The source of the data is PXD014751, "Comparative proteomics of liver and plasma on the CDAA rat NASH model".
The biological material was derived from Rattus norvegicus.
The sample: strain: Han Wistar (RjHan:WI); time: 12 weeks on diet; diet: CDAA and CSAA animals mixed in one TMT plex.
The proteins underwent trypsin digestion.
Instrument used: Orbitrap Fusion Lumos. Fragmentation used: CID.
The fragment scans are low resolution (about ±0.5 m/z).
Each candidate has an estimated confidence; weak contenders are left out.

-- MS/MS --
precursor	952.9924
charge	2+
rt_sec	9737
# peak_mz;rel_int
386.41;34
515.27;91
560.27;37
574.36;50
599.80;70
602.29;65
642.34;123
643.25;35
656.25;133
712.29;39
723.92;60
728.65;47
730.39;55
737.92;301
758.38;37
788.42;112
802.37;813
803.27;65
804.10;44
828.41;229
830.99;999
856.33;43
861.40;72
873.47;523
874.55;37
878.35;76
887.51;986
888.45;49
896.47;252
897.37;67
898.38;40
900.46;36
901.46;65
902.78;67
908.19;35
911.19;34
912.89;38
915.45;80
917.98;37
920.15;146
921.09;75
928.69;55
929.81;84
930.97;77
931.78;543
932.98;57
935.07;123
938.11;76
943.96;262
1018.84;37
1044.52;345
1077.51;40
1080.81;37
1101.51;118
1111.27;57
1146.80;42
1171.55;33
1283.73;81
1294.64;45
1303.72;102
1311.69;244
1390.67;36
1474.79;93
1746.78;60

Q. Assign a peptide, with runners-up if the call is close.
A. {"[TMT6plex]-RESPESEGPIYEGLI": "99%"}

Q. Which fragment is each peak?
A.
861.40,y8
1077.51,y10
1303.72,y12
1390.67,y13
515.27,b2
602.29,b3
828.41,b5
915.45,b6
1044.52,b7
1101.51,b8
599.80,b9++
1311.69,b10
656.25,b10++
1474.79,b11
737.92,b11++
802.37,b12++
830.99,b13++
1294.64,b10-NH3
574.36,a3
1283.73,a10
887.51,a6 or b14++
943.96,p-H2O++

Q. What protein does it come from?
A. Vacuolar protein sorting-associated protein 35 (Vps35, A0A8I6AI89), residues 781 to 795.

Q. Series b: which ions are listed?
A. b2, b3, b5, b6, b7, b8, b9, b10, b11, b12 and b13.

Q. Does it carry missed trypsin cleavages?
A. 1 missed, following R1.

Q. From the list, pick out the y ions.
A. y8, y10, y12 and y13.